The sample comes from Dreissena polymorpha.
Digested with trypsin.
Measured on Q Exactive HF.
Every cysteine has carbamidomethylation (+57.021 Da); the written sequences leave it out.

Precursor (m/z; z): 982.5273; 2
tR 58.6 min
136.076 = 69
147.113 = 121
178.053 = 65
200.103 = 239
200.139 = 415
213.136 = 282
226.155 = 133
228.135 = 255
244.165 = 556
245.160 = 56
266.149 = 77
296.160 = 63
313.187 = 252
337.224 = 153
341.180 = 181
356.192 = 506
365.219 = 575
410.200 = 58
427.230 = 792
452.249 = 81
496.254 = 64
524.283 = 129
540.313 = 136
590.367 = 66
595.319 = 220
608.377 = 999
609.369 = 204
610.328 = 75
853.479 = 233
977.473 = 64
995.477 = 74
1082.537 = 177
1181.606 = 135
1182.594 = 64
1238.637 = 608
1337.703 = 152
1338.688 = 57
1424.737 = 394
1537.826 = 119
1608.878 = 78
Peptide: NIQAISVGVNDGTSPPAVPK
Posterior probability: 99%
Precursor mass error: +1.3 ppm
Intensity explained: 79%
Backbone bonds with an ion: 12 of 19
Protein's organism: Dreissena polymorpha
Measured neutral mass: 1963.040 Da
Residues the ladder does not order: N1-I2, N10-D11, G12-S14, P15-V18
Ion assignments:
147.113 → y1
244.165 → y2
608.377 → y6
853.479 → y9
1082.537 → y11
1181.606 → y12
1238.637 → y13
1337.703 → y14
1424.737 → y15
1537.826 → y16
1608.878 → y17
228.135 → b2
356.192 → b3
427.230 → b4
540.313 → b5
226.155 → y2-H2O
410.200 → b4-NH3
610.328 → b6-NH3
200.139 → a2
200.103 → internal QA
266.149 → internal PPA
313.187 → internal IQA
365.219 → internal PPAV